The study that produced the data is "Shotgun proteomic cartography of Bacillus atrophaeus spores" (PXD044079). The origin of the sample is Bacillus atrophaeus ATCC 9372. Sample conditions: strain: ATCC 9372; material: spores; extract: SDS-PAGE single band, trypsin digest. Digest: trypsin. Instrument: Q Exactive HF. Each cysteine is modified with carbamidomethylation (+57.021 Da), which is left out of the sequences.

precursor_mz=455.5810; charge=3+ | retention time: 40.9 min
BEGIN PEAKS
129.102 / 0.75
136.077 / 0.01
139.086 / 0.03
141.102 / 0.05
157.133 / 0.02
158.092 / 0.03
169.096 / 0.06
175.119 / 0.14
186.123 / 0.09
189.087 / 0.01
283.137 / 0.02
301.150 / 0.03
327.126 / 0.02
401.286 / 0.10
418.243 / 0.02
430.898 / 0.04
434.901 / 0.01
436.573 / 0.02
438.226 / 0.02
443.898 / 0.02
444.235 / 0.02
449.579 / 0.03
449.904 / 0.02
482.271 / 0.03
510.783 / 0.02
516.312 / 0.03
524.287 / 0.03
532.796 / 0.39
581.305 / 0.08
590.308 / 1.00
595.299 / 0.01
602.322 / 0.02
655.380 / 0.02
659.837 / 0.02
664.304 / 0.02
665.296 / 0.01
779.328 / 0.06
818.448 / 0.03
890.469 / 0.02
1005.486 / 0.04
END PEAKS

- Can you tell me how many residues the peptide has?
  The peptide is 11 residues long.

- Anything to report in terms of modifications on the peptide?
  No, nothing to report.

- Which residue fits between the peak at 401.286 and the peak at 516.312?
  The two peaks differ by 115.026; this matches aspartate (D), residue mass 115.027.

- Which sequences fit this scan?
  * GKDTQYRDLLR (prob. 0.99)

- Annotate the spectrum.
  136.077 is immonium Y | 158.092 is y1-NH3 | 169.096 is b2-NH3 | 175.119 is y1 | 186.123 is b2 | 283.137 is b3-H2O | 301.150 is b3 | 401.286 is y3 | 418.243 is y6++ | 436.573 is y10+++ | 449.579 is prec-H2O+++ | 449.904 is prec-NH3+++ | 482.271 is y7++ | 516.312 is y4 | 524.287 is y8-NH3++ | 532.796 is y8++ | 581.305 is y9-H2O++ | 590.308 is y9++ | 818.448 is y6-NH3